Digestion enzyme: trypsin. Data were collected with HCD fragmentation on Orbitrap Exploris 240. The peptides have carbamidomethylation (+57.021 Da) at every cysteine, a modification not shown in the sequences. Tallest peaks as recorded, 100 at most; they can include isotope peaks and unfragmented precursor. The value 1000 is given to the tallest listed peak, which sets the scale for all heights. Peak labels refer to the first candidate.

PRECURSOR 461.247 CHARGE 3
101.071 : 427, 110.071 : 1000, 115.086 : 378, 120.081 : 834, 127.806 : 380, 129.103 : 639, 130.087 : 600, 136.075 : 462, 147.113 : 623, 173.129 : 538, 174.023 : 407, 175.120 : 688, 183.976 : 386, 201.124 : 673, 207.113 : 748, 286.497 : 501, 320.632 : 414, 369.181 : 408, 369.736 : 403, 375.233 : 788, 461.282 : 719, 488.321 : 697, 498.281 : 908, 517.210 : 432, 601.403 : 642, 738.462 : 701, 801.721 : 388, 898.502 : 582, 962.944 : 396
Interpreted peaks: 110.071 is immonium H, 173.129 is internal LS-CO, 175.120 is y(1), 201.124 is internal LS, 369.181 is b(4)-H2O, 369.736 is y(6)++, 375.233 is y(3), 488.321 is y(4), 498.281 is y(8)++, 601.403 is y(5), 738.462 is y(6), 898.502 is y(7)
Candidate: EGLSPCHLLTVR
Assignment confidence: firm
PTMs: only the fixed ones; Formula: C59H100N18O18S; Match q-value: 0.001; Peptide ends: one end was not made by the enzyme